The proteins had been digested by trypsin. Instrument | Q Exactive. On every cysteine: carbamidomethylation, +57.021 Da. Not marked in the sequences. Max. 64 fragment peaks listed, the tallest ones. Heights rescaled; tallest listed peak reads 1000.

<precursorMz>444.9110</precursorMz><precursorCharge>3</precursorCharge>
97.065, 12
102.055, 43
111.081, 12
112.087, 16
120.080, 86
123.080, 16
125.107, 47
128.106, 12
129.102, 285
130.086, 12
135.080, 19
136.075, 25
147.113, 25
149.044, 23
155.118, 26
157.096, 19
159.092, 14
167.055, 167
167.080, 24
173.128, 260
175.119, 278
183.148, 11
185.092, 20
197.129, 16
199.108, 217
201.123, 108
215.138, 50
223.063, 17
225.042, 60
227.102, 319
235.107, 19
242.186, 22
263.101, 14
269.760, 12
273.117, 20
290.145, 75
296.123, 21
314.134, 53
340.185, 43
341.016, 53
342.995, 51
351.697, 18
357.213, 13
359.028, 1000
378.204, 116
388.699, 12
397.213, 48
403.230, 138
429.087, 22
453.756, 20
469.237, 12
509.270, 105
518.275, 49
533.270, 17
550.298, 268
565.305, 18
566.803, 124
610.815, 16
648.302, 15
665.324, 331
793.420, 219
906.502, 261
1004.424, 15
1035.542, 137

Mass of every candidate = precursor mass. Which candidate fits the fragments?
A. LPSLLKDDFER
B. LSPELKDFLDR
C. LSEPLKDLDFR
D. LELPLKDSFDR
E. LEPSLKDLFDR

B, peptide LSPELKDFLDR.

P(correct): 99%
Annotation: 102.055 -> E immonium, 112.087 -> R-17 immonium, 120.080 -> F immonium, 157.096 -> internal SP-28, 167.080 -> internal SP-18, 173.128 -> a2, 175.119 -> y1, 185.092 -> internal SP, 199.108 -> internal PE-28, 201.123 -> b2, 227.102 -> internal PE, 235.107 -> internal DF-28, 242.186 -> internal LK, 263.101 -> internal DF, 273.117 -> y2-17, 290.145 -> y2, 296.123 -> internal SPE-18, 314.134 -> internal SPE, 340.185 -> internal PEL, 357.213 -> internal LKD, 378.204 -> y9^3, 388.699 -> y6-17^2, 397.213 -> y6^2, 403.230 -> y3, 453.756 -> y7^2, 509.270 -> y8-18^2, 518.275 -> y8^2, 533.270 -> y4-17, 550.298 -> y4, 566.803 -> y9^2, 648.302 -> y5-17, 665.324 -> y5, 793.420 -> y6, 906.502 -> y7, 1035.542 -> y8